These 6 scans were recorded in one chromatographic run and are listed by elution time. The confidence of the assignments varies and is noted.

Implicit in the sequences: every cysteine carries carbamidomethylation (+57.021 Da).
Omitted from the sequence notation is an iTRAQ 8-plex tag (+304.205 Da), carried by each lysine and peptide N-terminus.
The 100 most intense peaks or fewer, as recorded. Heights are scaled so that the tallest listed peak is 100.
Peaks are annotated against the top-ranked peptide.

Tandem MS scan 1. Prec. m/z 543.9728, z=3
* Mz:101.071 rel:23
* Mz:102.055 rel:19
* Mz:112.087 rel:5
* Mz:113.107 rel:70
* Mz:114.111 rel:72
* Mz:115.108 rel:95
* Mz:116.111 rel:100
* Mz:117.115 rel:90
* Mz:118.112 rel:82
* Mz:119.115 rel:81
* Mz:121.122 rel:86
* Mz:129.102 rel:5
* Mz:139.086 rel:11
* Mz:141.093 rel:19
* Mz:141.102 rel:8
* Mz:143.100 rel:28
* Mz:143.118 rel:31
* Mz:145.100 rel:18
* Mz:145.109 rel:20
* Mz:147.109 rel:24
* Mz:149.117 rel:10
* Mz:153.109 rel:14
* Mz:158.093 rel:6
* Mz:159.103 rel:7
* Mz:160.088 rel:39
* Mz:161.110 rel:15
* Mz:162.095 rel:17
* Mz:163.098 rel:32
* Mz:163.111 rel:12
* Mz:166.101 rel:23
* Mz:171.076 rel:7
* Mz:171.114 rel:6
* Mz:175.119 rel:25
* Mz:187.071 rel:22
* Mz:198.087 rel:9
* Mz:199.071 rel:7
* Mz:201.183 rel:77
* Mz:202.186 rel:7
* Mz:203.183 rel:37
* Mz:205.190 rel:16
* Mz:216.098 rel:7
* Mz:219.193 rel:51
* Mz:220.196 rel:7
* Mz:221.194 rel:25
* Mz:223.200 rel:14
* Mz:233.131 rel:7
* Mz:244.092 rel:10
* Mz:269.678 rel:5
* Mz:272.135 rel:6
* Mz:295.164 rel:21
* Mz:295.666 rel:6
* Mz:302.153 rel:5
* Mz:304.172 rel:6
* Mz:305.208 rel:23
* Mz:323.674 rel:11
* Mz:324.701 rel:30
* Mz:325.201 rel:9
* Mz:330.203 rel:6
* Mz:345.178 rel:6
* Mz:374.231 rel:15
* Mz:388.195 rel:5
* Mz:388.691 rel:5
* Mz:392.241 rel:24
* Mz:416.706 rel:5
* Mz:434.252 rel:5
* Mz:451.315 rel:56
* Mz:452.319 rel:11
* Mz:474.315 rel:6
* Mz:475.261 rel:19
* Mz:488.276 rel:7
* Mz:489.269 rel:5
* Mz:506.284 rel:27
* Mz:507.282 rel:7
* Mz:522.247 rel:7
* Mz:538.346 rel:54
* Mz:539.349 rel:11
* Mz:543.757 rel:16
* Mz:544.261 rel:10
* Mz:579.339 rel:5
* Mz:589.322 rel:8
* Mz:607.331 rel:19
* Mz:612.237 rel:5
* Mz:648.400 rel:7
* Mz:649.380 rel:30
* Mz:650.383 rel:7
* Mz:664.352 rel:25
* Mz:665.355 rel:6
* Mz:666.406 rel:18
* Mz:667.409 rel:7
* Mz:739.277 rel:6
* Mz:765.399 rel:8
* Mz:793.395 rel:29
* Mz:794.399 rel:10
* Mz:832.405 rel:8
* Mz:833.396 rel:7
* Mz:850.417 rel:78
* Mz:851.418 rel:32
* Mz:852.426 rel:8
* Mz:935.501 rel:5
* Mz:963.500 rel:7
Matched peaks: 451.315 (y1 +K), 538.346 (y2 +S), 269.678 (y2++), 666.406 (y3 +Q), 392.241 (b1 +S), 506.284 (b2 +N), 607.331 (b3 +T), 664.352 (b4 +G), 793.395 (b5 +E), 850.417 (b6 +G), 963.500 (b7 +I), 648.400 (y3-H2O), 649.380 (y3-NH3), 324.701 (y3-H2O++), 488.276 (b2-H2O), 589.322 (b3-H2O), 832.405 (b6-H2O), 833.396 (b6-NH3), 579.339 (a3), 765.399 (a5), 935.501 (a7), 244.092 (int. GEG), 101.071 (imm(Q)), 102.055 (imm(E)), 305.208 (whole tag), 113.107 (reporter ion), 114.111 (reporter ion), 115.108 (reporter ion), 116.111 (reporter ion), 117.115 (reporter ion), 118.112 (reporter ion), 119.115 (reporter ion), 121.122 (reporter ion), 325.201 (y3-H2O++ isotope), 452.319 (y1 isotope), 539.349 (y2 isotope), 650.383 (y3-NH3 isotope), 665.355 (b4 isotope), 667.409 (y3 isotope), 794.399 (b5 isotope), 851.418 (b6 isotope), 852.426 (b6 2nd isotope)
Shortlist:
* SNTGEGIQSK at M+1 0.99
Bonds covered: 9 of 9
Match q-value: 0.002
Measured neutral mass: 1628.897 Da (M+1 peak)

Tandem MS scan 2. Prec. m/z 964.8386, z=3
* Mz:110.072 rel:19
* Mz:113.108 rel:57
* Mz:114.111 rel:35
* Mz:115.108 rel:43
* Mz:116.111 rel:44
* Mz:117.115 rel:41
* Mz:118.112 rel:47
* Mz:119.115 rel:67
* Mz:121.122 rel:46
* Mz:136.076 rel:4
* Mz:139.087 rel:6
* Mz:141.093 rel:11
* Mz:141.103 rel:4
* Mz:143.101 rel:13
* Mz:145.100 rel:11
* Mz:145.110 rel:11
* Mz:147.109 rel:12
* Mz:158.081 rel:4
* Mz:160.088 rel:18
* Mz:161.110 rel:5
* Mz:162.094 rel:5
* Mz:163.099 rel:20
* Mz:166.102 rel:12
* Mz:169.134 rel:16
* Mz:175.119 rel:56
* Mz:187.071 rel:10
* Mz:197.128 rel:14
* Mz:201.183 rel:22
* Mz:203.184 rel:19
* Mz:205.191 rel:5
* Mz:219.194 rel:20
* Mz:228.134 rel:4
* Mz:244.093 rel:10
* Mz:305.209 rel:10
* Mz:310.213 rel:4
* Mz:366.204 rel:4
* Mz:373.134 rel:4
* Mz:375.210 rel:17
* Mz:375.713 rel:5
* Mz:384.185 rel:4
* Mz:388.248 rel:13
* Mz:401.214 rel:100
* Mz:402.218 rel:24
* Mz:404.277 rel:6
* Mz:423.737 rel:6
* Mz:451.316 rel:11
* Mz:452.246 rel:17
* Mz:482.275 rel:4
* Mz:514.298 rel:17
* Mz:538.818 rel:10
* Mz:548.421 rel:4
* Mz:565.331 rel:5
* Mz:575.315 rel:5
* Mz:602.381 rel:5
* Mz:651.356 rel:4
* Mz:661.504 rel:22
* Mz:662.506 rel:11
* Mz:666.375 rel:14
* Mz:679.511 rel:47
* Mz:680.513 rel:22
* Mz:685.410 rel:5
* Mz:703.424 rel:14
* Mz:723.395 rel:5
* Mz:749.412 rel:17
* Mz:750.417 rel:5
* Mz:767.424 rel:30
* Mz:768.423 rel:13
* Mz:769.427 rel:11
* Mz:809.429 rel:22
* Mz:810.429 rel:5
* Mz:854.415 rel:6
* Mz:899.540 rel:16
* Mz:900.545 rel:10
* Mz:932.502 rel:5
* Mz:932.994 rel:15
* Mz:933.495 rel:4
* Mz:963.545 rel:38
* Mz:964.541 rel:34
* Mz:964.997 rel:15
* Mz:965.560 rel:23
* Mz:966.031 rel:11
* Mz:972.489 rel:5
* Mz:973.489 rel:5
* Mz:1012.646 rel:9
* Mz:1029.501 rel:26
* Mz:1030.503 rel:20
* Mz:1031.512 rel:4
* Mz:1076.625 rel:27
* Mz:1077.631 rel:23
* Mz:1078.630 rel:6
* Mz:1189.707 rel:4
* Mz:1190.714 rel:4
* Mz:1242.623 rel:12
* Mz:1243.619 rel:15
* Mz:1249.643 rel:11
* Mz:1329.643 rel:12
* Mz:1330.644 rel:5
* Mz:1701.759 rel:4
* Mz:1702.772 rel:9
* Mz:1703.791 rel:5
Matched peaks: 175.119 (y1 +R), 401.214 (y3 +PE), 514.298 (y4 +I), 651.356 (y5 +H), 809.429 (y7 +GT), 972.489 (y8 +Y), 1029.501 (y9 +G), 1242.623 (y12 +GGV), 1329.643 (y13 +S), 1701.759 (y17), 452.246 (b1 +M(ox)), 565.331 (b2 +L), 666.375 (b3 +T), 767.424 (b4 +T), 1076.625 (b7 +PVL), 1189.707 (b8 +I), 384.185 (y3-NH3), 602.381 (b3-CH4SO), 703.424 (b4-CH4SO), 749.412 (b4-H2O), 228.134 (int. IGG), 244.093 (int. GGE), 310.213 (int. PVL), 373.134 (int. GGEE), 110.072 (imm(H)), 136.076 (imm(Y)), 305.209 (whole tag), 113.108 (reporter ion), 114.111 (reporter ion), 115.108 (reporter ion), 116.111 (reporter ion), 117.115 (reporter ion), 118.112 (reporter ion), 119.115 (reporter ion), 121.122 (reporter ion), 402.218 (y3 isotope), 750.417 (b4-H2O isotope), 768.423 (b4 isotope), 769.427 (b4 2nd isotope), 810.429 (y7 isotope), 973.489 (y8 isotope), 1030.503 (y9 isotope), 1031.512 (y9 2nd isotope), 1077.631 (b7 isotope), 1078.630 (b7 2nd isotope), 1190.714 (b8 isotope), 1243.619 (y12 isotope), 1330.644 (y13 isotope), 1702.772 (y17 isotope)
Shortlist:
* M(ox)LTTPVLIGGEESGGVGYGTHIPER at M+2 0.99
Bonds covered: 15 of 24
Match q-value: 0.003
Measured neutral mass: 2891.494 Da (M+2 peak)

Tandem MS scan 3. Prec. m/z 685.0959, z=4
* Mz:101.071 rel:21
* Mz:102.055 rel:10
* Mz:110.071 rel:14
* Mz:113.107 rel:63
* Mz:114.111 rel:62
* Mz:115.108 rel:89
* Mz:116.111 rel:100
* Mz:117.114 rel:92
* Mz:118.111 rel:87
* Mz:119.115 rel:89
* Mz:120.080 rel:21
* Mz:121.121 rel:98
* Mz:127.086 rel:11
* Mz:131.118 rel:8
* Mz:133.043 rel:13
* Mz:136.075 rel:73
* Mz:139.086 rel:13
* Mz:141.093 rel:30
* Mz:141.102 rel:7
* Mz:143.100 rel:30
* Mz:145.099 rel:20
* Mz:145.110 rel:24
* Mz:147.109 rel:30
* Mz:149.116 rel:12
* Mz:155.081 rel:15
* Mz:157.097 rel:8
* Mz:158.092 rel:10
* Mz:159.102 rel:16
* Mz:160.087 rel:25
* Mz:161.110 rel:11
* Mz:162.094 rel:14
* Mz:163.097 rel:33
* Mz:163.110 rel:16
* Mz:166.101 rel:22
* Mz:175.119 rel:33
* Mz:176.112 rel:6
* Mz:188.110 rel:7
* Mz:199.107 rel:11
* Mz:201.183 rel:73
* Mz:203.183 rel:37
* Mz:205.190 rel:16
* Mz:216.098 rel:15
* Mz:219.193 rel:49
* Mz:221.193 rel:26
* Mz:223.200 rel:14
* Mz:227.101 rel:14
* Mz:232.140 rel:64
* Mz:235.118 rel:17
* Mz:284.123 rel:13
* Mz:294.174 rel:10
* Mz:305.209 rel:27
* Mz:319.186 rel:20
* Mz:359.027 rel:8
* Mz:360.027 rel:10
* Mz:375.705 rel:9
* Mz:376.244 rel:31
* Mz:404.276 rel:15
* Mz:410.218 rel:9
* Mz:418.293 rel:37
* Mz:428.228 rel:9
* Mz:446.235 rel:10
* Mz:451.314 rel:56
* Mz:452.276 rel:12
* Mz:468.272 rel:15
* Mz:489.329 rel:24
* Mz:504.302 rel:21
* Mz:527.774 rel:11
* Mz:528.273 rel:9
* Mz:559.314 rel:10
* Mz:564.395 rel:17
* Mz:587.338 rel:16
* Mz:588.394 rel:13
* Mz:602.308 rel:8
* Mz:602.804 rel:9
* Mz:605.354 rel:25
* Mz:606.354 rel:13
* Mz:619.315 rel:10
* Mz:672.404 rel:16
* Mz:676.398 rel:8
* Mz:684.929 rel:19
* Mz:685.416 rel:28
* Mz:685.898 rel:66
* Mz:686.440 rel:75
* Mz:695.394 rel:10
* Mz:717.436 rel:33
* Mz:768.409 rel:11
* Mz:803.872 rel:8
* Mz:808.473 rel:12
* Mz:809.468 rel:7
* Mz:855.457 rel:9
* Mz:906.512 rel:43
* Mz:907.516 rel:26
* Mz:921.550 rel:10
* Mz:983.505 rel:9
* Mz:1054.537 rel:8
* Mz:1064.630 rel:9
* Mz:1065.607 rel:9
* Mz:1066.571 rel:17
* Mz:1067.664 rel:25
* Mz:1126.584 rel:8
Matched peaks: 175.119 (y1 +R), 232.140 (y2 +G), 446.235 (y4 +VD), 559.314 (y5 +I), 672.404 (y6 +L), 906.512 (y8 +PH), 1126.584 (y10 +GY), 376.244 (b1 +A), 504.302 (b2 +Q), 605.354 (b3 +T), 768.409 (b4 +Y), 855.457 (b5 +S), 983.505 (b6 +Q), 1054.537 (b7 +A), 158.092 (y1-NH3), 428.228 (y4-H2O), 619.315 (y11-H2O++), 587.338 (b3-H2O), 284.123 (int. GPE), 101.071 (imm(Q)), 102.055 (imm(E)), 110.071 (imm(H)), 133.043 (imm(C(cam))), 136.075 (imm(Y)), 305.209 (whole tag), 113.107 (reporter ion), 114.111 (reporter ion), 115.108 (reporter ion), 116.111 (reporter ion), 117.114 (reporter ion), 118.111 (reporter ion), 119.115 (reporter ion), 121.121 (reporter ion), 606.354 (b3 isotope), 907.516 (y8 isotope)
Shortlist:
* AQTYSQALCGPEGYPHLIVDGR at M+1 0.99
Bonds covered: 14 of 21
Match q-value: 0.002
Measured neutral mass: 2736.354 Da (M+1 peak)

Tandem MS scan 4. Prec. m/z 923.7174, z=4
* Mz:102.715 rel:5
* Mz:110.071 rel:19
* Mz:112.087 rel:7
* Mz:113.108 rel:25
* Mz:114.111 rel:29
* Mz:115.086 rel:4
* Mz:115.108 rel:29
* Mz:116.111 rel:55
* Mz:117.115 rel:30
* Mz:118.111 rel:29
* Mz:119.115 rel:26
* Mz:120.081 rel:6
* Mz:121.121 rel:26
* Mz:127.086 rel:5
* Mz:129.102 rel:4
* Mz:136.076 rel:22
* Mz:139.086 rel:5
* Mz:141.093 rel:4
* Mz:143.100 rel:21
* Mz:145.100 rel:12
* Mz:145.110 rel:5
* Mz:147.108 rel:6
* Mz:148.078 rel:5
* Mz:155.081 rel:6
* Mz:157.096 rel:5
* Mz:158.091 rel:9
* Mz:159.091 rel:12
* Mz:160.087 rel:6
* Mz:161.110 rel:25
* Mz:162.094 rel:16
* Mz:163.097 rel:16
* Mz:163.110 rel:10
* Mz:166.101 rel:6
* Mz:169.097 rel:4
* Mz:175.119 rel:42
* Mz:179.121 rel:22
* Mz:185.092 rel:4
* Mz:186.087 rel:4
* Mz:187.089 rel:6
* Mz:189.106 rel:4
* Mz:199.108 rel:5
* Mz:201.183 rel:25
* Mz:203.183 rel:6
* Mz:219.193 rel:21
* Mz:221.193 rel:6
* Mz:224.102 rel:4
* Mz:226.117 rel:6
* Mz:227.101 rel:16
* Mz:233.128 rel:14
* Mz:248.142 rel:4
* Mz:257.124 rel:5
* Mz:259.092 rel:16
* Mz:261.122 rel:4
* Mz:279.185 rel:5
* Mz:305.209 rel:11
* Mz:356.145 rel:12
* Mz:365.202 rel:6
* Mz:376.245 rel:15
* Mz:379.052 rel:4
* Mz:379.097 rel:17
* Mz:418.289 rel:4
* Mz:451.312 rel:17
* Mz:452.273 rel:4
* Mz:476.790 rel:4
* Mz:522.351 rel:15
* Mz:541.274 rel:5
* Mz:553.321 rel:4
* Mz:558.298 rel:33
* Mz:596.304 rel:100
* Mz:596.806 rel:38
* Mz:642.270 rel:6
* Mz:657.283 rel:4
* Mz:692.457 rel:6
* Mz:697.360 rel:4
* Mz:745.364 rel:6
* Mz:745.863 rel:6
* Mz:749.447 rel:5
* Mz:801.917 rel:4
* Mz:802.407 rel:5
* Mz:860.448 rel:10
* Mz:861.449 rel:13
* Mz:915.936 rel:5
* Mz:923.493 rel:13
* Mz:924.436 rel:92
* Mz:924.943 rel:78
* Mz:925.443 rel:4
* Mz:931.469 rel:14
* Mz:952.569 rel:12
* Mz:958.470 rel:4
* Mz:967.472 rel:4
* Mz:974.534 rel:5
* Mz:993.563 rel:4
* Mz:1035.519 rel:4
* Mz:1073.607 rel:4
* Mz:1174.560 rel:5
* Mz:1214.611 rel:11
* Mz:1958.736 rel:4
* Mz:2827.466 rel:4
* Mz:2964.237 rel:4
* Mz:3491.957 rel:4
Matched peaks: 451.312 (y1 +K), 522.351 (y2 +A), 692.457 (y4 +GI), 952.569 (y6 +PY), 476.790 (y6++), 452.273 (b1 +F), 553.321 (b2 +T), 749.447 (b4 +PV), 993.563 (b6 +PF), 745.364 (b10++), 801.917 (b11++ +L), 1035.519 (y16-NH3++), 110.071 (imm(H)), 136.076 (imm(Y)), 159.091 (imm(W)), 305.209 (whole tag), 113.108 (reporter ion), 114.111 (reporter ion), 115.108 (reporter ion), 116.111 (reporter ion), 117.115 (reporter ion), 118.111 (reporter ion), 119.115 (reporter ion), 121.121 (reporter ion), 745.863 (b10++ isotope)
Shortlist:
* FTPVPFHEDDLWSGYPEETNAPYGIAK at M+3 0.85
* FTPVPFHEDDLWSGYPEETN(deam)APYGIAK at M+2 0.05
Bonds covered: 10 of 26
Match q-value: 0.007
Measured neutral mass: 3690.840 Da (M+3 peak)

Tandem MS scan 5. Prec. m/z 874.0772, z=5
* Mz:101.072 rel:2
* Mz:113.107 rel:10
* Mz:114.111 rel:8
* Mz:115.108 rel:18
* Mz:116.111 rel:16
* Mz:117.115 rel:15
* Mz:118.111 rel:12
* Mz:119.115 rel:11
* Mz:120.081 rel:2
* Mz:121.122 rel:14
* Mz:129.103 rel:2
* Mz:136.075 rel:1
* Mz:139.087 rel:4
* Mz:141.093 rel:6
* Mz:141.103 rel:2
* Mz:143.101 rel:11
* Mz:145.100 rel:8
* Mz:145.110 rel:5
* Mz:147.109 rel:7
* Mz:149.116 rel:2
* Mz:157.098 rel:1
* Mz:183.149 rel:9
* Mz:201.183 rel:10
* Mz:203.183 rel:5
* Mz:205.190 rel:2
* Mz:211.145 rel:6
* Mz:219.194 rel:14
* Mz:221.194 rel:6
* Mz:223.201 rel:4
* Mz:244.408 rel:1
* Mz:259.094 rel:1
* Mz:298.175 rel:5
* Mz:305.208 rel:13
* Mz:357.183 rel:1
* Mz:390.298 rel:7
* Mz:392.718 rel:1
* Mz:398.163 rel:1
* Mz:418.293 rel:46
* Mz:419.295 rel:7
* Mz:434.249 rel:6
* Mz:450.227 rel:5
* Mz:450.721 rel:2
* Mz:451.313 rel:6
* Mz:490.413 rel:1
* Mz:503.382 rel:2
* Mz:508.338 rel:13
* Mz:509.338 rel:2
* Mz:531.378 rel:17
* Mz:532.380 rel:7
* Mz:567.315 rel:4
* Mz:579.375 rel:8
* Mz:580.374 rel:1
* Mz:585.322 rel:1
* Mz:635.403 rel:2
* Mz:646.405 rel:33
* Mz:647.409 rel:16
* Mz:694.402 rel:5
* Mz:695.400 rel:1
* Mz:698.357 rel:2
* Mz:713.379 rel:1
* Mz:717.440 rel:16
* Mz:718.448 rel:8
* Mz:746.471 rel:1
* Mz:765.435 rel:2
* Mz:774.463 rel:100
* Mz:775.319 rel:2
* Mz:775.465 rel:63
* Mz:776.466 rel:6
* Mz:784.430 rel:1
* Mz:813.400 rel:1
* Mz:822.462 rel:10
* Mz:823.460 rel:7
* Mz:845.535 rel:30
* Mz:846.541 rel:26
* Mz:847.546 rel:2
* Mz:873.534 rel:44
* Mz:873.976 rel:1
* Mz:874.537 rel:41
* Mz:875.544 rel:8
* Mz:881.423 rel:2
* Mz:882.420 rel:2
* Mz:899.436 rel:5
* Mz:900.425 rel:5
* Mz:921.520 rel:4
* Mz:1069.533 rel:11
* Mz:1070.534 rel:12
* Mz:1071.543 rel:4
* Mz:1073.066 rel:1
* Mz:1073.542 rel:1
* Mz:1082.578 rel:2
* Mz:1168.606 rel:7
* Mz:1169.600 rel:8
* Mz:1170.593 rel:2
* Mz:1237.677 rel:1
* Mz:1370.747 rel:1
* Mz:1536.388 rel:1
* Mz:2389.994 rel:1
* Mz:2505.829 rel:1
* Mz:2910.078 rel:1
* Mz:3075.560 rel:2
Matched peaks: 451.313 (y1 +K), 508.338 (y2 +G), 579.375 (y3 +A), 694.402 (y4 +D), 765.435 (y5 +A), 822.462 (y6 +G), 921.520 (y7 +V), 434.249 (b1 +E), 698.357 (b3 +TY), 899.436 (b5 +NS), 1069.533 (b7 +LG), 1168.606 (b8 +V), 881.423 (b5-H2O), 882.420 (b5-NH3), 101.072 (imm(Q)), 136.075 (imm(Y)), 305.208 (whole tag), 113.107 (reporter ion), 114.111 (reporter ion), 115.108 (reporter ion), 116.111 (reporter ion), 117.115 (reporter ion), 118.111 (reporter ion), 119.115 (reporter ion), 121.122 (reporter ion), 509.338 (y2 isotope), 580.374 (y3 isotope), 695.400 (y4 isotope), 823.460 (y6 isotope), 1070.534 (b7 isotope), 1071.543 (b7 2nd isotope), 1169.600 (b8 isotope)
Shortlist:
* ETYNSLGVPISSTVQAIQAM(ox)KEVTASLVGADAGK at M+2 0.60
* ETYNSLGVPISSTVQ(deam)AIQAM(ox)KEVTASLVGADAGK at M+1 0.10
* ETYNSLGVPISSTVQAIQ(deam)AM(ox)KEVTASLVGADAGK at M+1 0.10
* ETYN(deam)SLGVPISSTVQAIQAM(ox)KEVTASLVGADAGK at M+1 0.05
Measured neutral mass: 4365.350 Da (M+2 peak)

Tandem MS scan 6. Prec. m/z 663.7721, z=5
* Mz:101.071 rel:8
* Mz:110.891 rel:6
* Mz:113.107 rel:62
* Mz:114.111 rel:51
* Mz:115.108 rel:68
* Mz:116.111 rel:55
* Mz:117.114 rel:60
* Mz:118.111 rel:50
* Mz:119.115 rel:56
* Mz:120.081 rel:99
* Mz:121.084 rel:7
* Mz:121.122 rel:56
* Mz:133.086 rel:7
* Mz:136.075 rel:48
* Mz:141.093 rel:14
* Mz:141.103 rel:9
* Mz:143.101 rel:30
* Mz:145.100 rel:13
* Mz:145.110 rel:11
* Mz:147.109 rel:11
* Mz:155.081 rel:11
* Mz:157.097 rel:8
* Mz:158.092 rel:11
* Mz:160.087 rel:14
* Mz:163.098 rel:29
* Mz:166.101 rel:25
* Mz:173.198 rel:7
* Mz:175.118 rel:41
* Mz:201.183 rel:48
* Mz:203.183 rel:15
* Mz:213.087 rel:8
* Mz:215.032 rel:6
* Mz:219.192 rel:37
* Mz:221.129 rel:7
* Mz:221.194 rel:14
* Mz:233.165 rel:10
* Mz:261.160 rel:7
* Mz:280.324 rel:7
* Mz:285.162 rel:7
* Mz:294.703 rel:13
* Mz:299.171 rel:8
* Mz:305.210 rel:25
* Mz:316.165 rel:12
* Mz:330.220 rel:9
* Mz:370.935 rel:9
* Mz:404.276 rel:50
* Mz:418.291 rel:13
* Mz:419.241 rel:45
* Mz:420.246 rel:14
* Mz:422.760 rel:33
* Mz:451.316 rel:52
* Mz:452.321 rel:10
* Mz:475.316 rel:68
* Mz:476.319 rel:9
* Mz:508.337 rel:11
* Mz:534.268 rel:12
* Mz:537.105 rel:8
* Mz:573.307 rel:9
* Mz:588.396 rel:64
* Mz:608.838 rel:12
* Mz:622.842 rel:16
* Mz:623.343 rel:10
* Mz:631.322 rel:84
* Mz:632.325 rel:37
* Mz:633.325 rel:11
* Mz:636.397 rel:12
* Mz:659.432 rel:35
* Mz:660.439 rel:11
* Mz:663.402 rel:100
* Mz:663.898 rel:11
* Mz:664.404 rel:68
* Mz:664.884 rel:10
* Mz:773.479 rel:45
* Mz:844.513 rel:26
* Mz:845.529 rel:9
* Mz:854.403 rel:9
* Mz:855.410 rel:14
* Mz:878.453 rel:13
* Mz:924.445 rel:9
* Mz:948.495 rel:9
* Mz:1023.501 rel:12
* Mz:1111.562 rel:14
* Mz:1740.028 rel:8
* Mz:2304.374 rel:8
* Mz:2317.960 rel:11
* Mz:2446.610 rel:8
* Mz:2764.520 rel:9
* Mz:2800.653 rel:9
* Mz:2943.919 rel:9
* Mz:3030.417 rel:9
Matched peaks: 175.118 (y1 +R), 419.241 (y3 +MI), 534.268 (y4 +D), 631.322 (y5 +P), 316.165 (y5++), 948.495 (y8 +AFV), 1111.562 (y9 +Y), 404.276 (b1 +V), 475.316 (b2 +A), 588.396 (b3 +L), 659.432 (b4 +A), 773.479 (b5 +N), 844.513 (b6 +A), 158.092 (y1-NH3), 155.081 (int. PG), 157.097 (int. GV), 213.087 (int. PD), 299.171 (int. LAN), 136.075 (imm(Y)), 305.210 (whole tag), 113.107 (reporter ion), 114.111 (reporter ion), 115.108 (reporter ion), 116.111 (reporter ion), 117.114 (reporter ion), 118.111 (reporter ion), 119.115 (reporter ion), 121.122 (reporter ion), 420.246 (y3 isotope), 476.319 (b2 isotope), 632.325 (y5 isotope), 633.325 (y5 2nd isotope), 660.439 (b4 isotope)
Shortlist:
* VALANAPGTGVADDKVIYAFVPDMIR at M+3 0.90
Bonds covered: 12 of 25
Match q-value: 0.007
Measured neutral mass: 3313.824 Da (M+3 peak)

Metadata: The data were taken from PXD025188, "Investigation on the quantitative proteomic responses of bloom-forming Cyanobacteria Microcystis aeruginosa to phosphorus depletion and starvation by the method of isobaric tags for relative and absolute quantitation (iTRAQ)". The sample analysed here came from Microcystis aeruginosa. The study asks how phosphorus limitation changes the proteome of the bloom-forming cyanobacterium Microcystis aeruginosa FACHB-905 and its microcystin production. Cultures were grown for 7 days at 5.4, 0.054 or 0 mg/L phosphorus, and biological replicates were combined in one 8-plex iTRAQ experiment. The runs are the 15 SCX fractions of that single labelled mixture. Conditions of this sample: strain: FACHB-905; material: cells; medium: BG-11 with varied phosphorus; time: 7 days; mixed conditions: phosphorus 5.4 mg/L (2 replicates), 0.054 mg/L (3 replicates), 0 mg/L (3 replicates); fraction: SCX fraction 8. The protease here was trypsin. Fragmentation: HCD; instrument: Q Exactive HF.